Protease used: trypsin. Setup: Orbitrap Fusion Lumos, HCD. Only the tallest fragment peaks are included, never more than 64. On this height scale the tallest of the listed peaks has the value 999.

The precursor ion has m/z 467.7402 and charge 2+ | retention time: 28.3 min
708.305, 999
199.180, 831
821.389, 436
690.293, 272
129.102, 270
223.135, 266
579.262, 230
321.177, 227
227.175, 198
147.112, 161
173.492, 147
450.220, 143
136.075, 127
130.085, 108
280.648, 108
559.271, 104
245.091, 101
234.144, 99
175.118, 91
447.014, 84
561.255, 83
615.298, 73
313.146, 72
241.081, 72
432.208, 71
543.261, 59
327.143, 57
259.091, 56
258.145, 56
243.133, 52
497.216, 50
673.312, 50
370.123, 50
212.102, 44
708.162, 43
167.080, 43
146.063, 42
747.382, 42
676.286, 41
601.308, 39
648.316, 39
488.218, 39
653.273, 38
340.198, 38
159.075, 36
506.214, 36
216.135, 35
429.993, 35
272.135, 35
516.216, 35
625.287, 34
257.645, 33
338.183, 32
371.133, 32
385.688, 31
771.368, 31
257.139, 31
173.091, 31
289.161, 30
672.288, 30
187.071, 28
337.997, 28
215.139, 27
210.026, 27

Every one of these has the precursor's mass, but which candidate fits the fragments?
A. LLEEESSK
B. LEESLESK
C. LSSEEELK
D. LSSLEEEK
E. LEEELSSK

LLEEESSK (A).

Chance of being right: 0.99
What each peak is: 129.102 -> y1-H2O, 130.085 -> y1-NH3, 147.112 -> y1, 199.180 -> a2, 215.139 -> internal LE-CO, 216.135 -> y2-H2O, 227.175 -> b2, 234.144 -> y2, 241.081 -> internal EE-H2O, 243.133 -> internal LE, 259.091 -> internal EE, 321.177 -> y3, 432.208 -> y4-H2O, 450.220 -> y4, 561.255 -> y5-H2O, 579.262 -> y5, 690.293 -> y6-H2O, 708.305 -> y6, 821.389 -> y7